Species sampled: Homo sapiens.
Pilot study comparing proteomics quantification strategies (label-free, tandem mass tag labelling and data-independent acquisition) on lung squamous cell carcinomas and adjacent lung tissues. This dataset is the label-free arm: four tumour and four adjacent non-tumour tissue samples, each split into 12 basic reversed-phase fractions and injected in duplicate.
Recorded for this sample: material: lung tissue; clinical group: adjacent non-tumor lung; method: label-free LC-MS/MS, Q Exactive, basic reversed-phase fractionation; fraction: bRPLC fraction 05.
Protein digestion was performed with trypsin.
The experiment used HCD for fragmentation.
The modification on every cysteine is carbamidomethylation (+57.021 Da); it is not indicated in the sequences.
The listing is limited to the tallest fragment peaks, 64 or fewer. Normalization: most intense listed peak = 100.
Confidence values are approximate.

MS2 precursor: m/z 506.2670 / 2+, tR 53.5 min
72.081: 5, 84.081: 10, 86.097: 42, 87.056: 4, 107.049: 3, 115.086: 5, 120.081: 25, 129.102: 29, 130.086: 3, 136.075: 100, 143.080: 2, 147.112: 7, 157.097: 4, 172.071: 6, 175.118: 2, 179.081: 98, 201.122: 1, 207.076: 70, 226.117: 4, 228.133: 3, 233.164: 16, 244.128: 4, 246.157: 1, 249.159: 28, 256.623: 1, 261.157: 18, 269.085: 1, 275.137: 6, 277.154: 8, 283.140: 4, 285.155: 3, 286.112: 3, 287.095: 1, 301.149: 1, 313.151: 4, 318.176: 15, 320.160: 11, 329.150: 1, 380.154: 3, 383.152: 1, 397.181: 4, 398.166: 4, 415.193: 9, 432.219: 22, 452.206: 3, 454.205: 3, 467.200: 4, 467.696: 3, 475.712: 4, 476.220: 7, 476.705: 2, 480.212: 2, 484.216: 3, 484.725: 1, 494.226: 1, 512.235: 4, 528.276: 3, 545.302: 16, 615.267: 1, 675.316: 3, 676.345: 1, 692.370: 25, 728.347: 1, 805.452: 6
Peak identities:
imm. Y	136.075
a1	179.081
b1	207.076
imm. L/I	86.097
y1-H2O	129.102
y6	692.370
imm. F	120.081
y4	432.219
y2	261.157
y5	545.302
y3	318.176
b2	320.160
imm. K-NH3	84.081
y4-NH3	415.193
y1	147.112
internal NG	172.071
y7	805.452
imm. N	87.056
y2-NH3	244.128
internal LN	228.133
internal NGN	286.112
y1-NH3	130.086
y5-NH3	528.276
internal LNG	285.155
b5-H2O	676.345
y3-NH3	301.149
Proposed sequence: [Carbamyl]-YLFLNGNK 99%
Calculated mass: 1010.5185 Da
Error: +0.9 ppm
Source protein: Leucine-rich alpha-2-glycoprotein (LRG1, P02750)
Species: Homo sapiens